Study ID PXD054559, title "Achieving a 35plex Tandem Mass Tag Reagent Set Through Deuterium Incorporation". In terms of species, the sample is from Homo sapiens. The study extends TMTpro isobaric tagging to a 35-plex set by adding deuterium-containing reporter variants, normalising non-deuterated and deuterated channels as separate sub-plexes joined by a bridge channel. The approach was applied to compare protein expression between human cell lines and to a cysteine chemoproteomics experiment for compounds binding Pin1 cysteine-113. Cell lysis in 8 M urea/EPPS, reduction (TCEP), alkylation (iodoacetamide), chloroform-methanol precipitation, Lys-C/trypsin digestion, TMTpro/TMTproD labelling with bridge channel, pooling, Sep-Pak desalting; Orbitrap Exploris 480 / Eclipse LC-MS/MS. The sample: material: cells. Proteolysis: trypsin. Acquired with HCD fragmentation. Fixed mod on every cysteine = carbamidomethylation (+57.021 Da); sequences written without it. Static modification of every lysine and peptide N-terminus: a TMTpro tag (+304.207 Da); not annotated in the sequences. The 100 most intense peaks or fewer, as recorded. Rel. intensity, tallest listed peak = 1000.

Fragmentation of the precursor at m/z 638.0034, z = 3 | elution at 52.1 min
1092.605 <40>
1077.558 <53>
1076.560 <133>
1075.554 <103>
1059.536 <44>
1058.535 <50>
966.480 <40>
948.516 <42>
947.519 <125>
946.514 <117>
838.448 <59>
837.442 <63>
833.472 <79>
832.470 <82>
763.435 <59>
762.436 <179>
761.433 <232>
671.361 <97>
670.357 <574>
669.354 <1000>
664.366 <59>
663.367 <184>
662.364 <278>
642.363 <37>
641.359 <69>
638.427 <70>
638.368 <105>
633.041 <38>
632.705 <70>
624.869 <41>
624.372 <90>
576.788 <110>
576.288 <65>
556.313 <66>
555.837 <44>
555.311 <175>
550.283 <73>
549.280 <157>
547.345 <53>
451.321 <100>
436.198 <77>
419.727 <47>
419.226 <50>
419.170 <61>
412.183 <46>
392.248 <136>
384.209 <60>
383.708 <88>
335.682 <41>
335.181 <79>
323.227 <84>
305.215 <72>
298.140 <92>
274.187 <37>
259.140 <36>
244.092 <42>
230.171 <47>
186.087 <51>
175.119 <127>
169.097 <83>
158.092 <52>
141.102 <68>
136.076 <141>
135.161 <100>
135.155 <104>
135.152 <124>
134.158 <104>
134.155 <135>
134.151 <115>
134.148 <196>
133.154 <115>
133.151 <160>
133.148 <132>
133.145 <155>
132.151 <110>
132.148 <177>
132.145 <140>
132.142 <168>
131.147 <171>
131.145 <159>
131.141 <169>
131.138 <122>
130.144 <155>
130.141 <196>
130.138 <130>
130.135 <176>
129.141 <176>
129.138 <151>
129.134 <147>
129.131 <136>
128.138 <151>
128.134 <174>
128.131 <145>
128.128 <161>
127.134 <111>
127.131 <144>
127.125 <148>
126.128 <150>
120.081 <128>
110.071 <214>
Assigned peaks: 175.119 is y1 | 436.198 is y3 | 549.280 is y4 | 662.364 is y5 | 761.433 is y6 | 832.470 is y7 | 946.514 is y8 | 1075.554 is y9 | 392.248 is b1 | 555.311 is b2 | 669.354 is b3 | 837.442 is b5 | 966.480 is b6 | 158.092 is y1-NH3 | 259.140 is y2-NH3 | 419.170 is y3-NH3 | 1058.535 is y9-NH3 | 641.359 is a3 | 141.102 is PA-CO internal | 169.097 is PA internal | 186.087 is NA internal | 244.092 is EN internal | 298.140 is PAE internal | 412.183 is NPAE internal | 136.076 is Y immonium | 305.215 is cleaved tag | 126.128 is reporter | 127.125 is reporter | 127.131 is reporter | 127.134 is reporter | 128.128 is reporter | 128.131 is reporter | 128.134 is reporter | 128.138 is reporter | 129.131 is reporter | 129.134 is reporter | 129.138 is reporter | 129.141 is reporter | 130.135 is reporter | 130.138 is reporter | 130.141 is reporter | 130.144 is reporter | 131.138 is reporter | 131.141 is reporter | 131.145 is reporter | 131.147 is reporter | 132.142 is reporter | 132.145 is reporter | 132.148 is reporter | 132.151 is reporter | 133.145 is reporter | 133.148 is reporter | 133.151 is reporter | 133.154 is reporter | 134.148 is reporter | 134.151 is reporter | 134.155 is reporter | 134.158 is reporter | 135.152 is reporter | 135.155 is reporter | 135.161 is reporter | 550.283 is y4 M+1 | 556.313 is b2 M+1 | 642.363 is a3 M+1 | 663.367 is y5 M+1 | 664.366 is y5 M+2 | 670.357 is b3 M+1 | 671.361 is b3 M+2 | 762.436 is y6 M+1 | 763.435 is y6 M+2 | 833.472 is y7 M+1 | 838.448 is b5 M+1 | 947.519 is y8 M+1 | 948.516 is y8 M+2 | 1059.536 is y9-NH3 M+1 | 1076.560 is y9 M+1 | 1077.558 is y9 M+2
Possible peptides:
* SYNPAENAVLLCTR (prob. 0.99)
Molecular formula: C76[13C]7H135N21[15N]2O26S; Precursor error: +2.0 ppm; Intensity explained: 86%; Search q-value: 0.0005; Protein: Coatomer subunit alpha (COPA, P53621); Species: Homo sapiens; Measured neutral mass: 1910.988 Da; Cleavage: one end was not made by the enzyme; Stretches of unproven order: P4-A5, C12-T13